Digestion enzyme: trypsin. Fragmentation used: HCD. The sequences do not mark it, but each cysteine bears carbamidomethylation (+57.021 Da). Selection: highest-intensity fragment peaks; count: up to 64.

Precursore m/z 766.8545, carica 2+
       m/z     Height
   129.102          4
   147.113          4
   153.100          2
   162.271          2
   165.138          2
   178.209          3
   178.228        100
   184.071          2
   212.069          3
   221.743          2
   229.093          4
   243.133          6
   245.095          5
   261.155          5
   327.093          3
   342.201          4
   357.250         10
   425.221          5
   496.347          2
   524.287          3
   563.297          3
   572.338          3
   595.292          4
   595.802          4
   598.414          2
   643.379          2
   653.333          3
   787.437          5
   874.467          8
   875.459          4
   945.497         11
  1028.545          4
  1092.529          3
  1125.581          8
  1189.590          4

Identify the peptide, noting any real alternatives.
* NNDPM[+15.9949]ASGSASQPLK [99%]

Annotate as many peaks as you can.
  129.102 y1-H2O
  147.113 y1
  212.069 b2-NH3
  229.093 b2
  327.093 b3-NH3
  357.250 y3
  563.297 y12-CH4SO(2+)
  572.338 y5
  595.292 y12(2+)
  643.379 y6
  787.437 y8
  874.467 y9
  945.497 y10
  1092.529 y11
  1189.590 y12